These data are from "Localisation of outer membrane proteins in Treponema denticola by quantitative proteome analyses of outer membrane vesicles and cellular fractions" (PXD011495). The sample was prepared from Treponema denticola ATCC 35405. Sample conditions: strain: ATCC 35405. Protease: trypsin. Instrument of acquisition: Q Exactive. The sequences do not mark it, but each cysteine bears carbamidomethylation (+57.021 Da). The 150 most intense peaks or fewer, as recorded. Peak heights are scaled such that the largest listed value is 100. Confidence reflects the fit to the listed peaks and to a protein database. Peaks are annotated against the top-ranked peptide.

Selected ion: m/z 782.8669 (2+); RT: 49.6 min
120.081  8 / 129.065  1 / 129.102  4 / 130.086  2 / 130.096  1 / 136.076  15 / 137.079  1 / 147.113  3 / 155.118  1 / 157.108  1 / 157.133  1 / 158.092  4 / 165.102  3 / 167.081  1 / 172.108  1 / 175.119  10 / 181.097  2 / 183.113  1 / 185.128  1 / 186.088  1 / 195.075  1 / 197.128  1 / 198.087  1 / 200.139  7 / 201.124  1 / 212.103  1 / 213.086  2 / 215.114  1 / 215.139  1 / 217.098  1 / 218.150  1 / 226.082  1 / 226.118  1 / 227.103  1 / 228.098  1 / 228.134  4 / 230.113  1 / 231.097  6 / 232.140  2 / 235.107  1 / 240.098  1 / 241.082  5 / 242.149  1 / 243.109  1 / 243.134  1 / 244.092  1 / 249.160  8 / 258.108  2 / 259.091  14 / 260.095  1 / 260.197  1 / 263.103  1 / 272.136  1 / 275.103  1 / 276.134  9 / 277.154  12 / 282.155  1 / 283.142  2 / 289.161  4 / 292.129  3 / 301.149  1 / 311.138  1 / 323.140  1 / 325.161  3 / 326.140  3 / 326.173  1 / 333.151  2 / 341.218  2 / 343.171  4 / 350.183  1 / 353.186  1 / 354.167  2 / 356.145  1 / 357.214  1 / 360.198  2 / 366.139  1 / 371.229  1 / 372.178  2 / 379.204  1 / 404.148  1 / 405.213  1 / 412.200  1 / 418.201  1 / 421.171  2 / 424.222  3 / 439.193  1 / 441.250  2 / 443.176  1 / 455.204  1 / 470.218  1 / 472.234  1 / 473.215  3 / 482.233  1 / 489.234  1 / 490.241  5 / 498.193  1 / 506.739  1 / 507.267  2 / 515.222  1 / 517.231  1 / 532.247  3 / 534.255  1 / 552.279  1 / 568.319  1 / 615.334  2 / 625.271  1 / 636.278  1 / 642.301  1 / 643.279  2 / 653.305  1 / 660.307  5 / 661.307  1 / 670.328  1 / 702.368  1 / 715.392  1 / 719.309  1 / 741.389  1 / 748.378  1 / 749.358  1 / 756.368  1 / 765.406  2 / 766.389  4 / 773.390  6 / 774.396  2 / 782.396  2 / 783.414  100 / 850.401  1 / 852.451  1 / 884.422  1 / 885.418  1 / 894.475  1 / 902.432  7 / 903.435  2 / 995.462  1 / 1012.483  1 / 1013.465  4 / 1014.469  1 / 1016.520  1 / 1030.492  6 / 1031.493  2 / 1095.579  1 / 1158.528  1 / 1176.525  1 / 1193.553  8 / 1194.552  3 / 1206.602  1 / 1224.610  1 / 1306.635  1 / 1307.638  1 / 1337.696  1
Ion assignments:
175.119	y1+
289.161	y2+
418.201	y3+
532.247	y4+
660.307	y5+
773.390	y6+
902.432	y7+
1030.492	y8+
1193.553	y9+
1306.635	y10+
259.091	b2+
372.178	b3+
157.108	y1-H2O+
158.092	y1-NH3+
272.136	y2-NH3+
515.222	y4-NH3+
642.301	y5-H2O+
643.279	y5-NH3+
756.368	y6-NH3+
884.422	y7-H2O+
1012.483	y8-H2O+
1013.465	y8-NH3+
506.739	y8-H2O++
1176.525	y9-NH3+
241.082	b2-H2O+
354.167	b3-H2O+
517.231	b4-H2O+
231.097	a2+
215.114	internal-QN-CO
215.139	internal-EI-CO
226.082	internal-NE-H2O
230.113	internal-QE-CO
240.098	internal-QE-H2O
242.149	internal-IQ
243.109	internal-QN
243.134	internal-EI
244.092	internal-NE
249.160	internal-IY-CO
258.108	internal-QE
277.154	internal-IY
292.129	internal-YQ
405.213	internal-IYQ
421.171	internal-YQE
534.255	internal-EIYQ
136.076	imm. Y
137.079	imm. Y M+1
260.095	b2+ M+1
661.307	y5+ M+1
774.396	y6+ M+1
885.418	y7-H2O+ M+1
903.435	y7+ M+1
1014.469	y8-NH3+ M+1
1031.493	y8+ M+1
1194.552	y9+ M+1
1307.638	y10+ M+1
Top hit: EEIYQEIQNENR
Posterior probability: 0.99
Monoisotopic mass: 1563.7165 Da
Share of listed intensity explained: 40%
Cleavages seen: 10 of 11
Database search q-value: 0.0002